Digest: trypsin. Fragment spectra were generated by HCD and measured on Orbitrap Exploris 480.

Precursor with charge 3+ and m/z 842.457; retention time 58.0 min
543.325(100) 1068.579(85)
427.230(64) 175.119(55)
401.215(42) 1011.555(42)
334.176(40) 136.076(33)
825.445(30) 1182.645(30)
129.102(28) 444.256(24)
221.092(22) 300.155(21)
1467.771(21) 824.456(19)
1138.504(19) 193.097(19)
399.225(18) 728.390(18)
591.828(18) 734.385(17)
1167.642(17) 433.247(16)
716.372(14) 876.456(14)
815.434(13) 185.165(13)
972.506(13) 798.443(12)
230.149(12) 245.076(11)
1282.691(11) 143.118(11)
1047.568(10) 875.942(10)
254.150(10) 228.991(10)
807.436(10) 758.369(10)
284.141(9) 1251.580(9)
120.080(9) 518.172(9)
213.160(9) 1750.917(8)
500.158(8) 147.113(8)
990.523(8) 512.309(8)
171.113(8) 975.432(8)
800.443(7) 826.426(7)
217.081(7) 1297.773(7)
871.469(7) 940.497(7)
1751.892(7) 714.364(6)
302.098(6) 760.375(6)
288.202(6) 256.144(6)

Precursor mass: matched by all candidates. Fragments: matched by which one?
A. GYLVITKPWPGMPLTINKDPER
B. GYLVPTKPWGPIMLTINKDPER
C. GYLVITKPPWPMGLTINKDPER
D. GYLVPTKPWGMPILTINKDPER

Answer: A

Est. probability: 99%
Assignments:
y1 +R 175.119
y3 +PE 401.215
y6 +NKD 758.369
y7 +I 871.469
y8 +T 972.506
y10 +PL 1182.645
y10^2 591.828
y13 +PGM 1467.771
y13^2 734.385
y15 +PW 1750.917
y15^2 875.942
y17^2 +TK 990.523
b2 +GY 221.092
b3 +L 334.176
b4 +V 433.247
y7-H2O^2 427.230
y9-NH3 1068.579
a2 193.097
internal-LV-CO 185.165
internal-LV 213.160
internal-TK 230.149
internal-PW-CO 256.144
internal-PW 284.141
imm Y 136.076